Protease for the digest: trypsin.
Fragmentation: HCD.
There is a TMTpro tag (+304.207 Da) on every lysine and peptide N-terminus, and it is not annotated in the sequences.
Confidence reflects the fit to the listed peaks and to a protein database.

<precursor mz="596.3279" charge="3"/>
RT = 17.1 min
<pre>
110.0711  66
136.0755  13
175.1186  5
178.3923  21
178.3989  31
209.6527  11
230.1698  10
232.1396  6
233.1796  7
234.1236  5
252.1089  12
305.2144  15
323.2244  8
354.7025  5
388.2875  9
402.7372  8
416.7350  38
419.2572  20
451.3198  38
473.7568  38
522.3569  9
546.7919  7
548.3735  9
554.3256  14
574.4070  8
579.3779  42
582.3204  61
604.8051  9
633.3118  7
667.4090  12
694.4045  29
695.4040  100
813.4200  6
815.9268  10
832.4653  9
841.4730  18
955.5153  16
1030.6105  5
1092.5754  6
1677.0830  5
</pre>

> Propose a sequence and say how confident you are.
NYLHNFN(+0.98)GAK
Certainty: 99%

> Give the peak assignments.
y1 (451.32), y2 (522.36), y3 (579.38), y4 (694.40), y5 (841.47), y6 (955.52), y7 (1092.58), y7^2 (546.79), b1 (419.26), b2 (582.32), b3 (695.40), b4 (832.47), b4^2 (416.74), b5^2 (473.76), b7^2 (604.81), b8^2 (633.31), a2 (554.33), a3 (667.41), internal HN (252.11), Imm-H (110.07), Imm-Y (136.08), whole tag (305.21)